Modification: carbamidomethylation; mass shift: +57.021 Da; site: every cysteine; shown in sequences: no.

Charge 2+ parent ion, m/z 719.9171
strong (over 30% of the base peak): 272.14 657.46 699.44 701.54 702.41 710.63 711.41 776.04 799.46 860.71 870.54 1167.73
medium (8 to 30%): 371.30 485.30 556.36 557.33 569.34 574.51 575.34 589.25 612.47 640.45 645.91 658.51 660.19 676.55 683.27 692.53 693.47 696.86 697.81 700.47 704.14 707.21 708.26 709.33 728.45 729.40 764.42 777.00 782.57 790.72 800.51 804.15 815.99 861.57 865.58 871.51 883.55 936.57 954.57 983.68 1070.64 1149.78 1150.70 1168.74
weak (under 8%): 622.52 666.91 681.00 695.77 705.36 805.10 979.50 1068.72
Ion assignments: y2 +PR (272.14), y3 +V (371.30), y4 +N (485.30), y5 +A (556.36), y6 +T (657.46), y7 +A (728.45), y8 +A (799.46), y9 +A (870.54), y10 +L (983.68), y11 +S (1070.64), b6 (569.34), b7 +A (640.45), b9 +AA (782.57), b10 +T (883.55), b11 +A (954.57), b12 +N (1068.72), b13 +V (1167.73), b7-H2O (622.52), b8-H2O (693.47), b9-H2O (764.42), b10-H2O (865.58), b11-H2O (936.57), b13-H2O (1149.78), precursor-H2O(2+) (710.63), y5 M+1 (557.33), y6 M+1 (658.51), y7 M+1 (729.40), y8 M+1 (800.51), y9 M+1 (871.51), b13 M+1 (1168.74)
Ranked matches:
  VVGLSLAAATANVPR 99%
PTMs: none | Calculated monoisotopic mass: 1437.8304 Da | Precursor mass error: -7.4 ppm | Matched intensity: 48% | Backbone bonds with an ion: 10 of 14 | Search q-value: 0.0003 | Protein match: methylcrotonoyl-CoA carboxylase (CHLRE_03g181200v5, A0A2K3DXT5) | Precursor neutral mass: 1437.820 Da

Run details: The sample was prepared from Chlamydomonas reinhardtii. Recorded for this sample: run type: fraction series; strain: UTEX 2337 (cell wall-less); material: whole cells; extract: nuclear extract (CelLytic PN kit); method: size exclusion fractionation (BioSep-SEC-s4000), Orbitrap Fusion; fraction: 34. The proteins were cleaved with trypsin. The fragment scans are low resolution (about ±0.5 m/z).